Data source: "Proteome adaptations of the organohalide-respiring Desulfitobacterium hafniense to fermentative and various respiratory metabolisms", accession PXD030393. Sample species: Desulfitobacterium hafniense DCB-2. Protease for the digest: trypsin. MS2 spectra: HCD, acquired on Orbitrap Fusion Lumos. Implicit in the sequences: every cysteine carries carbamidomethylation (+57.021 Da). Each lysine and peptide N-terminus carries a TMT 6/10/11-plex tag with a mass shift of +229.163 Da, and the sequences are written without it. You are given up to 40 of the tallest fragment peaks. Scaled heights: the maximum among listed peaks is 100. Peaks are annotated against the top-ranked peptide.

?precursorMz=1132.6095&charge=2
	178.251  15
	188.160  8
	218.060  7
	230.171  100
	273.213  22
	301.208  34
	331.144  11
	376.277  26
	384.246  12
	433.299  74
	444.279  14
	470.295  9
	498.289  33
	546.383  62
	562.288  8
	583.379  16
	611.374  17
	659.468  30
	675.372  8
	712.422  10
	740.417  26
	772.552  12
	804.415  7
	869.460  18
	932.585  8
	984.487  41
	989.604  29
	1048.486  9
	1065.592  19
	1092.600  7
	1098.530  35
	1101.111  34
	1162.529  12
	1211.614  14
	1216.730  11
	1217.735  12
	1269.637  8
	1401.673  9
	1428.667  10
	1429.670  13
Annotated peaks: 376.277 (y1 +K), 433.299 (y2 +G), 546.383 (y3 +L), 659.468 (y4 +I), 772.552 (y5 +I), 932.585 (y6 +C), 989.604 (y7 +G), 1216.730 (y9 +NI), 301.208 (b1 +A), 562.288 (b3 +M(ox)N), 675.372 (b4 +L), 804.415 (b5 +E), 1048.486 (b7 +ED), 1162.529 (b8 +N), 384.246 (b2-CH4SO), 498.289 (b3-CH4SO), 611.374 (b4-CH4SO), 740.417 (b5-CH4SO), 869.460 (b6-CH4SO), 984.487 (b7-CH4SO), 1098.530 (b8-CH4SO), 1211.614 (b9-CH4SO), 1428.667 (b11-CH4SO), 273.213 (a1), 218.060 (int. GC), 331.144 (int. IGC), 230.171 (intact tag), 1217.735 (y9 iso1), 1429.670 (b11-CH4SO iso1)
Putative peptide: AM(ox)NLEEDNIGCIILGK (very high, 99%)
Precursor error: +3.8 ppm; Matched intensity: 82%; Cleavages seen: 13 of 15; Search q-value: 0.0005; Protein's organism: Desulfitobacterium hafniense; Cleavage: one end was not made by the enzyme; Order taken from the database: M2-N3, E6-D7